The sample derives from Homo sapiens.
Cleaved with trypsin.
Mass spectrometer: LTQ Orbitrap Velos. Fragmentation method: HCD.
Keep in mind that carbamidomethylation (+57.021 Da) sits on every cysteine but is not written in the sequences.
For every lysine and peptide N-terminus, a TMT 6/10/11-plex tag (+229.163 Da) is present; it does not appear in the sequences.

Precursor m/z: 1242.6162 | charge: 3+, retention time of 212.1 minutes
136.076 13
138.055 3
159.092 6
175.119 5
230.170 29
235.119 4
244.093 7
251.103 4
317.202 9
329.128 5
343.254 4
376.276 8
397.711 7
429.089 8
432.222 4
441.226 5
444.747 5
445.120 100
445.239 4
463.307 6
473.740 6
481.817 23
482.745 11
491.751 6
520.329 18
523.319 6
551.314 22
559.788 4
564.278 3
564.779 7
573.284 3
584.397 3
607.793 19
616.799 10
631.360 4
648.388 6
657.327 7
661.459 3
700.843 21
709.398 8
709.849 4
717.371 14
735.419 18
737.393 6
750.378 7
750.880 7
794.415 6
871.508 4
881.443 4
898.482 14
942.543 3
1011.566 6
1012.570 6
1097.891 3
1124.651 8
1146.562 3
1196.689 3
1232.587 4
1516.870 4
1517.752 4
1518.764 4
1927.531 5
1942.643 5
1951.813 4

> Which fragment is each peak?
136.076 Y immonium, 159.092 W immonium, 230.170 intact tag, 235.119 internal-PH, 244.093 internal-DQ, 251.103 internal-YS, 317.202 b1, 376.276 y1, 397.711 b5^2, 432.222 b6-18^2, 441.226 b6^2, 463.307 y2, 482.745 b7-18^2, 491.751 b7^2, 520.329 y3, 523.319 a3, 551.314 b3, 564.278 b8-18^2, 573.284 b8^2, 607.793 b9-18^2, 616.799 b9^2, 631.360 y4-17, 648.388 y4, 657.327 b10-18^2, 700.843 b11-18^2, 709.398 a4, 709.849 b11^2, 735.419 y5, 737.393 b4, 750.378 b12-18^2, 750.880 b12-18^2 iso1, 794.415 b5, 881.443 b6, 898.482 y6, 1011.566 y7, 1012.570 y7 iso1, 1124.651 y8, 1232.587 b9, 1517.752 b12, 1518.764 b12 iso1

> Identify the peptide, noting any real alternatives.
SPHWGSTYSVSVVETDYDQYALLYSQGSK (secure)

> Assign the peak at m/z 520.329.
The ion observed at m/z 520.329 is y3. It represents the last 3 residues (GSK), charge 1+.

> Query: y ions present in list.
y1, y2, y3, y4, y5, y6, y7 and y8.